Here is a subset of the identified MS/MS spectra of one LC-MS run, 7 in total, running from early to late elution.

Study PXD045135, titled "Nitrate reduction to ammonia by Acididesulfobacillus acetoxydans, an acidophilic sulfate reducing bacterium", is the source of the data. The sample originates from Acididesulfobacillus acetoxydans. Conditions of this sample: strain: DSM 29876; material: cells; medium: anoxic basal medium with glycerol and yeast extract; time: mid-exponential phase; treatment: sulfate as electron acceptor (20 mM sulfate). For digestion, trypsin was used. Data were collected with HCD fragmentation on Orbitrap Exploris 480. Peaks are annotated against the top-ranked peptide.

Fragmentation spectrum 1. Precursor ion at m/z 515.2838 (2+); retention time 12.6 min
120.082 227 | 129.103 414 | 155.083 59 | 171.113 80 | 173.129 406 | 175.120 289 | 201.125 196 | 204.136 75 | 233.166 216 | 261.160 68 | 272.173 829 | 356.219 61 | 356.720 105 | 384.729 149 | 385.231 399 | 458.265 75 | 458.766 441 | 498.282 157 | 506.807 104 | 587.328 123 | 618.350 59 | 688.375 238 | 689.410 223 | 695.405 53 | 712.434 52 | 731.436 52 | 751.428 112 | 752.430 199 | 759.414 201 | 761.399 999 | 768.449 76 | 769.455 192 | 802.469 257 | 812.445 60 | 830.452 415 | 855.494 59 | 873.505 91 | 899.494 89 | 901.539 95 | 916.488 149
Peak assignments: y1-H2O = 129.103 | y9 = 916.488 | b2 = 171.113 | y2 = 204.136
Likeliest peptide: IGAVEENIGK (confidence 90%)
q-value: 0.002
Protein match: 4-hydroxybutyrate coenzyme A transferase (DEACI_1118, A0A8S0Y2A6)
Measured neutral mass: 1028.553 Da

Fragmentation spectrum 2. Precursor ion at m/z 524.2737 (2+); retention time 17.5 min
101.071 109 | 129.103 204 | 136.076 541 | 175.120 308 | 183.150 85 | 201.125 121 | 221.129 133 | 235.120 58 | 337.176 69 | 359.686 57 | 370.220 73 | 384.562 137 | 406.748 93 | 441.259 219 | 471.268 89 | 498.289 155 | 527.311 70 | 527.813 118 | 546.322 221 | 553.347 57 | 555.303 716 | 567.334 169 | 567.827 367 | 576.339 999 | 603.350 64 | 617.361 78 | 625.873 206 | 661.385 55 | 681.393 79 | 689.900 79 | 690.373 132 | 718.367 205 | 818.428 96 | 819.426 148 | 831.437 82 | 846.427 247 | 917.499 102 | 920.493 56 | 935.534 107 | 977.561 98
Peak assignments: y1 = 175.120 | y7 = 819.426 | a2 = 201.125 | y5 = 603.350
Likeliest peptide: DLSEVEVTR (confidence 90%)
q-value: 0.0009
Protein match: Small ribosomal subunit protein uS13 (rpsM, A0A8S0Y203)
Measured neutral mass: 1046.533 Da
Another precursor seems to contribute: RVGGANYQVPIEVRPERR, 4+, precursor 524.80. Ions: b4 = 370.220 | b5 = 441.259 | b6 = 555.303 | b7 = 718.367 | b8 = 846.427

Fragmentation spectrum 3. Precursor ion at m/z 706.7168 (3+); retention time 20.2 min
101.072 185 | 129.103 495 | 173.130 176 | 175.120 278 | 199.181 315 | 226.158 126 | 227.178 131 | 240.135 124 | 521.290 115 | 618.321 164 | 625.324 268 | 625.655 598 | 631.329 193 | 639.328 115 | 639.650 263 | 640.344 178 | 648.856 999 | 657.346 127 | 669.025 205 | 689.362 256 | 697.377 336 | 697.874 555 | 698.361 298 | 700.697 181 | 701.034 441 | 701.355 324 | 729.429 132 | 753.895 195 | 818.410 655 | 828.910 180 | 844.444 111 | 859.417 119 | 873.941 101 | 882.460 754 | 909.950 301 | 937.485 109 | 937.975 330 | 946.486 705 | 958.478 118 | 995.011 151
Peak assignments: y14 2+ = 882.460 | y15 2+ = 946.486 | y13 2+ = 818.410 | prec-NH3 3+ = 701.034 | y15-NH3 2+ = 937.975 | a2 = 199.181 | y1 = 175.120 | y11 2+ = 689.362 | y16 3+ = 669.025 | y12 2+ = 753.895 | y15 3+ = 631.329 | imm Q = 101.072 | b2 = 227.178 | y15-H2O 2+ = 937.485 | y14-NH3 2+ = 873.941
Likeliest peptide: LLQKEETLDRKMESLER (confidence 90%)
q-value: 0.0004
Protein match: Ribonuclease Y (rny, A0A8S0WH74)
Measured neutral mass: 2117.129 Da

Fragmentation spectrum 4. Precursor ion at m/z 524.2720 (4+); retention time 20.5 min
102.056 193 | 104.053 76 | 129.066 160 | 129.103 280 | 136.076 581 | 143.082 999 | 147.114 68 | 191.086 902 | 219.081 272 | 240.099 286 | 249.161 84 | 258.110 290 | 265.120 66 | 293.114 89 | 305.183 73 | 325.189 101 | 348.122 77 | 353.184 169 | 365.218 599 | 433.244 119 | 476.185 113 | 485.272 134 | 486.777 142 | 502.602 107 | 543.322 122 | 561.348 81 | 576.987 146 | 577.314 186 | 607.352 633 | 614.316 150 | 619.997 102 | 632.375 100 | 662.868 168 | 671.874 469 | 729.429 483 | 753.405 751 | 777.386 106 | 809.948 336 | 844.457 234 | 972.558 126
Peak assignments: a2 = 191.086 | y14 2+ = 753.405 | y12 2+ = 607.352 | y7 2+ = 365.218 | imm Y = 136.076 | y7 = 729.429 | y13 2+ = 671.874 | y15 2+ = 809.948 | int EQ = 258.110 | int EQ-H2O = 240.099 | y1-H2O = 129.103 | b2 = 219.081 | y8 = 844.457 | imm E = 102.056 | y13-H2O 2+ = 662.868 | int GA = 129.066 | y9 2+ = 486.777 | y9 = 972.558 | y10 2+ = 543.322 | y4 = 433.244 | b4 = 476.185 | y14 3+ = 502.602 | y6 = 632.375 | int YE = 293.114 | b3 = 348.122 | imm M = 104.053 | y3 = 305.183 | y1 = 147.114 | int YE-CO = 265.120
Likeliest peptide: SMEQIYEGAIKDPAKQGTK (confidence 99%)
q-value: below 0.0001
Protein match: CO-methylating acetyl-CoA synthase (DEACI_1304, A0A8S0WGF2)
Measured neutral mass: 2093.059 Da

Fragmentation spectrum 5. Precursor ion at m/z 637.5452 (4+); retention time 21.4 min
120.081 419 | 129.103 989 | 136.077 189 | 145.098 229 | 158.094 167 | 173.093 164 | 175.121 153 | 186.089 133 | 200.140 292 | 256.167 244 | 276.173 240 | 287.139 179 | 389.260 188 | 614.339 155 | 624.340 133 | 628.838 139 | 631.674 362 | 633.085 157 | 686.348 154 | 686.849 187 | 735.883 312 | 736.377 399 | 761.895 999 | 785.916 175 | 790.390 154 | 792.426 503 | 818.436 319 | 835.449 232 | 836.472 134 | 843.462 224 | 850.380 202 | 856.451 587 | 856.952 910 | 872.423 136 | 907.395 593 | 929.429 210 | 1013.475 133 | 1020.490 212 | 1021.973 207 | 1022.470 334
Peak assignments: y1-H2O = 129.103 | imm F = 120.081 | y17 2+ iso1 = 1022.470 | a2 = 145.098 | y17 2+ = 1021.973 | imm Y = 136.077 | b3 = 287.139 | b2 = 173.093 | y13 2+ = 790.390 | y17-NH3 2+ = 1013.475 | y5 = 624.340
Likeliest peptide: ATNAFGENYM(+15.99)ETHNDVLEKYGK (confidence 90%)
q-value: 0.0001
Protein match: Adenylyl-sulfate reductase (DEACI_0465, A0A8S0XAH9)
Measured neutral mass: 2546.152 Da
Another precursor seems to contribute: AALLGGMAEGETR, 2+, precursor 638.32. Ions: y1 = 175.121 | b3 = 256.167 | b7 = 614.339 | y8 = 850.380 | y10 = 1020.490

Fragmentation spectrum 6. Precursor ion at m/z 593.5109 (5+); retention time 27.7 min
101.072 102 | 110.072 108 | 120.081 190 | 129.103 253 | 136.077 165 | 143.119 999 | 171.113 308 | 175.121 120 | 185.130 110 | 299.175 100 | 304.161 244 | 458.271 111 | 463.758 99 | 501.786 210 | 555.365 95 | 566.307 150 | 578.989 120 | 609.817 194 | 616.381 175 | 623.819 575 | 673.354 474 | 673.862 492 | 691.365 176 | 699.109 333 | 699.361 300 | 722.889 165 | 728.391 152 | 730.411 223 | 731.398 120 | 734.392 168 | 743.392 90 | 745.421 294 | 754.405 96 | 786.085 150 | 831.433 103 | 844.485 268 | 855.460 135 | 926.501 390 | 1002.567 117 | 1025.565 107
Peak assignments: a2 = 143.119 | y11 2+ = 673.862 | b2 = 171.113 | y2 = 304.161 | y12 2+ = 730.411 | y10 2+ = 609.817 | imm F = 120.081 | imm Y = 136.077 | y1 = 175.121 | imm H = 110.072 | y21 3+ = 831.433
Likeliest peptide: GITEAHGATYEFNIIKGYRPVINDER (confidence 90%)
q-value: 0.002
Protein match: N-acyl-L-amino acid amidohydrolase (DEACI_0801, A0A8S0X6S2)
Measured neutral mass: 2962.518 Da

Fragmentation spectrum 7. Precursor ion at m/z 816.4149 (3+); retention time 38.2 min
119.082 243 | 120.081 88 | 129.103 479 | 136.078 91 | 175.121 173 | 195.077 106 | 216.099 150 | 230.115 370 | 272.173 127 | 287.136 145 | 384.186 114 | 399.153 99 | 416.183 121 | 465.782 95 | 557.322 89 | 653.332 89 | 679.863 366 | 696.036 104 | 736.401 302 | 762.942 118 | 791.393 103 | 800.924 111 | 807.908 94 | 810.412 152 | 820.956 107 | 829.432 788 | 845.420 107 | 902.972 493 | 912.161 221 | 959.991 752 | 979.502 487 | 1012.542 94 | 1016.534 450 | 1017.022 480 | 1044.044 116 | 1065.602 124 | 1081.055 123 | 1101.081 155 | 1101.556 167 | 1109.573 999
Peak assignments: y19 2+ = 1109.573 | y14 2+ = 829.432 | y16 2+ = 959.991 | y15 2+ = 902.972 | y17 2+ = 1016.534 | b2 = 230.115 | y11 2+ = 679.863 | y12 2+ = 736.401 | y1 = 175.121 | prec-H2O 3+ = 810.412 | b3 = 287.136 | y18 2+ = 1081.055 | b4 = 416.183 | y13 2+ = 800.924 | b4-NH3 = 399.153 | y4 = 557.322 | imm F = 120.081
Likeliest peptide: TQGELNFGELPSFVLEEPRER (confidence 99%)
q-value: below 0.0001
Protein match: Arginine--tRNA ligase (argS, A0A8S0W6D8)
Measured neutral mass: 2446.223 Da